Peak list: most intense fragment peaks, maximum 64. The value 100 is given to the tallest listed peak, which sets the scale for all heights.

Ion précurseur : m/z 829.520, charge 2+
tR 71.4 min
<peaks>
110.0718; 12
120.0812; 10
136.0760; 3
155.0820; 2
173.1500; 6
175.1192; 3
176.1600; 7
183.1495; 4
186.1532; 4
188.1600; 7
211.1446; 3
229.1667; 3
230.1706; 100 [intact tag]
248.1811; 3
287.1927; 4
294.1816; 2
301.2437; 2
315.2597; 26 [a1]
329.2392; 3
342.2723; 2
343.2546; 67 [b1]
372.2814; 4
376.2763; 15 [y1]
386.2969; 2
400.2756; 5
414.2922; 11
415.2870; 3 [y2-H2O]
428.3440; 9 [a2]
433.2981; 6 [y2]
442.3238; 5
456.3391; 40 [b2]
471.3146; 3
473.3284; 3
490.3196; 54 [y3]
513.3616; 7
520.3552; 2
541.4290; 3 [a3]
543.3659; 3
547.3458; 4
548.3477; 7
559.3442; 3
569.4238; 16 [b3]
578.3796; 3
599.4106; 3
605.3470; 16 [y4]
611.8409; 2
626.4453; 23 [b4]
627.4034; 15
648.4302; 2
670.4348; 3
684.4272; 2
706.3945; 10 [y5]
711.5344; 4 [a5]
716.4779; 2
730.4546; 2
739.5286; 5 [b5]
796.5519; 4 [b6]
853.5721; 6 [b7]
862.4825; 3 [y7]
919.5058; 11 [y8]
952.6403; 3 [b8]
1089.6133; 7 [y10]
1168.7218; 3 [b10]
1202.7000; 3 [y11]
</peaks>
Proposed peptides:
1. [+229.1629]-LIIGIGGVTN[+0.9840]GGK[+229.1629] - near certain, 99%
PTMs: a TMT 6/10/11-plex tag on the N-terminus, deamidation on N10 and a TMT 6/10/11-plex tag on K13 | Molecular formula: C69[13C]8H134N16[15N]2O21 | Calculated mass: 1657.0180 Da | Intensity explained: 71% | Protein match: Nicotinamide riboside kinase 2 (Nmrk2, Q9D7C9) | Position in protein: 3-15 | Precursor neutral mass: 1657.025 Da

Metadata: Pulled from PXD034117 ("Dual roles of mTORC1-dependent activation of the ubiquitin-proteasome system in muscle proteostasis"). Organism: Mus musculus. Recorded for this sample: material: skeletal muscle. Digested with trypsin. Spectra from Q Exactive HF.